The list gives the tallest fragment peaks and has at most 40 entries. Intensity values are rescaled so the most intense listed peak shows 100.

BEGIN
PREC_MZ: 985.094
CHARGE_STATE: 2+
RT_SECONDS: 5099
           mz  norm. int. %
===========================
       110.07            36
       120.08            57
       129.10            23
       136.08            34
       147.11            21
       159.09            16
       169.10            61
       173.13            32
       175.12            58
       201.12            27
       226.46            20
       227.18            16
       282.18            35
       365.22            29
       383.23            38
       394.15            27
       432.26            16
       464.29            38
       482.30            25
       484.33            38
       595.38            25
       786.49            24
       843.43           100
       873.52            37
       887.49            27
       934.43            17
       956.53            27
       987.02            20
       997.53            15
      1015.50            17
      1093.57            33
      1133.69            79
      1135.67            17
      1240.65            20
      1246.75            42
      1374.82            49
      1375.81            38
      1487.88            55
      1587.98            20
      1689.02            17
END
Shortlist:
1. PAITVLQLFLSSSKPVLR | 0.99
Mods: none
Intensity explained: 57%
Bond coverage: 11 of 17
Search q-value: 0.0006
Identified fragments:
imm F	120.08
b2	169.10
TV-CO internal	173.13
y1	175.12
TV internal	201.12
b3	282.18
b4-H2O	365.22
b4	383.23
b5-H2O	464.29
b5	482.30
y4	484.33
b6	595.38
y7	786.49
y8	873.52
y10	1133.69
y11	1246.75
y12	1374.82
y13	1487.88

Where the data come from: Digestion protease: trypsin. Fragmentation type: HCD.